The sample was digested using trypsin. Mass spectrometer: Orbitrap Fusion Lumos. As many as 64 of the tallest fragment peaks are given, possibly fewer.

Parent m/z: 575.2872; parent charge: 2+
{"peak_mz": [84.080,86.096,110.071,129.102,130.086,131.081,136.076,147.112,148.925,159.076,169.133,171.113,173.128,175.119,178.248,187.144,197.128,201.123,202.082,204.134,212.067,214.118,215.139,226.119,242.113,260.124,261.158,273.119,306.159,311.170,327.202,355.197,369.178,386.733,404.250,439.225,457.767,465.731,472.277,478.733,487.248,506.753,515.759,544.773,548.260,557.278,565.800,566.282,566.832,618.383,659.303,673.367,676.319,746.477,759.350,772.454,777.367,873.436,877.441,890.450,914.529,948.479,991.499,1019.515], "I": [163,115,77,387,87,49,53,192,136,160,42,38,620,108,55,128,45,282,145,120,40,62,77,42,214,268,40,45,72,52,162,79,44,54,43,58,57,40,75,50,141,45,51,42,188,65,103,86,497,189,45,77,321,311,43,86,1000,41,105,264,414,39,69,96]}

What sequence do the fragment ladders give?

Taking the precursor at m/z 575.2872 with its charge of 2+, we get a neutral mass of 1148.560 Da.

y series read C-terminus first; origin at water plus a proton (19.018):
y1 175.119: +156.101 = R
y2 306.159: +131.040 = M
y4 548.260: +242.101 = a gap that may be N + Q (this step gives no order)
y5 676.319: +128.059 = Q
y6 777.367: +101.048 = T
y7 890.450: +113.083 = L/I
y8 991.499: +101.049 = T
Spacing between the final y ion and MH+: 158.07 = a gap that may be A + S, or G + T (this step gives no order)

b ions: N-terminus first, starting mass one proton (1.007):
b2 159.076: +158.069 = a gap that may be A + S, or G + T (this step gives no order)
b3 260.124: +101.048 = T

Putting the steps together: (158.069 Da)TLTQ(242.101 Da)MR. This is not a full sequence. Read L as L or I.

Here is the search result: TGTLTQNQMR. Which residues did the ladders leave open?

The gap of 158.069 is TG, calculated 158.069.
The gap of 242.101 is NQ, calculated 242.102.
The peptide's calculated mass is 1148.561 Da.

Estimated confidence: 99%
Fragment ions:
175.119,y1 +R
306.159,y2 +M
548.260,y4 +NQ
676.319,y5 +Q
777.367,y6 +T
890.450,y7 +L
991.499,y8 +T
159.076,b2 +TG
260.124,b3 +T
759.350,y6-18
487.248,y8-18^2
515.759,y9-18^2
242.113,b3-18
355.197,b4-18
131.081,a2
566.282,precursor-18^2
86.096,Imm-L/I